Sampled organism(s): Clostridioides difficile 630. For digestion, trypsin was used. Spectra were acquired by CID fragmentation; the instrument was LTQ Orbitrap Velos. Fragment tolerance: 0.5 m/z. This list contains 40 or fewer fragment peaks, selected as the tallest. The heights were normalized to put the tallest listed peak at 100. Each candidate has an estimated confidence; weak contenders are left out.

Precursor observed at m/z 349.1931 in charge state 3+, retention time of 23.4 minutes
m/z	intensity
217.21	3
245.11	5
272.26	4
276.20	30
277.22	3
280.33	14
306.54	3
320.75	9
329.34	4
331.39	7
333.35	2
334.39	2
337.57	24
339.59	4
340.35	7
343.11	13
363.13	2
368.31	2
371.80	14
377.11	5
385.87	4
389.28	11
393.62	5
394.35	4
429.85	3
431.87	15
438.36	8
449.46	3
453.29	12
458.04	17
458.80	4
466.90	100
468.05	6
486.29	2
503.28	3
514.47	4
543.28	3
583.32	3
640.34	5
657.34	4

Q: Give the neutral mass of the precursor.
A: Computed: 1044.557 Da. Method: (m/z − 1.00728) × 3.

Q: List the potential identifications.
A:
* LGKEDNLTR (0.99)

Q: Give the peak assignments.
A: 272.26 is b(5)++, 276.20 is y(2), 329.34 is b(6)++, 385.87 is b(7)++, 389.28 is y(3), 438.36 is y(7)++, 458.04 is y(8)-H2O++, 466.90 is y(8)++, 503.28 is y(4), 543.28 is b(5), 657.34 is b(6)

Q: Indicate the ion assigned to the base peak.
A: The peak at m/z 466.90 is the ion y(8)++, which here means the last 8 residues (GKEDNLTR), charge 2+.

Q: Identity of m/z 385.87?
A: m/z 385.87 is assigned as b(7)++, that is, the first 7 residues (LGKEDNL), charge 2+.

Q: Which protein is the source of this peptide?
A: Iron-dependent hydrogenase (CD630_08930, Q18A87), residues 22 to 30.